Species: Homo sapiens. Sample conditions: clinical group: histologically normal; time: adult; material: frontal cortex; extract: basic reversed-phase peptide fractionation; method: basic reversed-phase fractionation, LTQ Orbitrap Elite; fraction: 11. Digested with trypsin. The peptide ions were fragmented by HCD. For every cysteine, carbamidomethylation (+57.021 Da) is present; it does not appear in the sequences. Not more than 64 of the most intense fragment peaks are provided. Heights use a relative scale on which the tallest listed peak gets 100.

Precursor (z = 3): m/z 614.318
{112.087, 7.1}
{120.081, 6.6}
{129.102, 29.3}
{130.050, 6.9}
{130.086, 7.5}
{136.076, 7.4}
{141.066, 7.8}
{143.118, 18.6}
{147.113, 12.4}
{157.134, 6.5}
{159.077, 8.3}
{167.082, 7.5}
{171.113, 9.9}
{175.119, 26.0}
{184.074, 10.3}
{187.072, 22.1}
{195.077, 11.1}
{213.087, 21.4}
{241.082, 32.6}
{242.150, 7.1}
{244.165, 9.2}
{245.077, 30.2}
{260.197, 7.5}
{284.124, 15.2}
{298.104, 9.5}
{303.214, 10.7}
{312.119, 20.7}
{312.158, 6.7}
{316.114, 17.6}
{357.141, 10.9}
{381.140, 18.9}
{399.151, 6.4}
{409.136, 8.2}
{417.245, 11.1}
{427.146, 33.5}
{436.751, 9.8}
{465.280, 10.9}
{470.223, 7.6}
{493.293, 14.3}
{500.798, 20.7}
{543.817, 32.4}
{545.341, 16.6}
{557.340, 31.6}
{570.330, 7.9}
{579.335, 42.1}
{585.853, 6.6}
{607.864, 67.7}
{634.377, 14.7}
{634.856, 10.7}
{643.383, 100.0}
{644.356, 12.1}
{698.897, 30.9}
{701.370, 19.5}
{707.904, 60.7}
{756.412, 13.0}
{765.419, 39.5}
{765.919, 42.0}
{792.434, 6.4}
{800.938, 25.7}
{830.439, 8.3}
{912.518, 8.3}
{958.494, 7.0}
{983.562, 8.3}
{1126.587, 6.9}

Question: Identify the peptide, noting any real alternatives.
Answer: (pyro)-QEADEATLARLDLERK (0.99)

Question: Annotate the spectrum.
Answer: Imm-R-NH3 = 112.09, y1-H2O = 129.10, y1-NH3 = 130.09, y1 = 147.11, int(AD-CO) = 159.08, int(AD) = 187.07, a2 = 213.09, b2 = 241.08, int(DE) = 245.08, a3 = 284.12, int(EAD-H2O) = 298.10, y2 = 303.21, b3 = 312.12, int(EAD) = 316.11, a4 = 399.15, b4-H2O = 409.14, b4 = 427.15, y7^2 = 465.28, y8^2 = 500.80, y4 = 545.34, y9^2 = 557.34, y10^2 = 607.86, y11-H2O^2 = 634.38, y11^2 = 643.38, y12-H2O^2 = 698.90, y12^2 = 707.90, y13^2 = 765.42, y13^2+i = 765.92, y14^2 = 800.94, y7-NH3 = 912.52, y8-NH3 = 983.56

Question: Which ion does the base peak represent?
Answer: The signal at m/z 643.383 corresponds to y11^2, namely the last 11 residues (ATLARLDLERK), charge 2+.

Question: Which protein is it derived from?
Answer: Glial fibrillary acidic protein (GFAP, P14136), residues 174 to 189.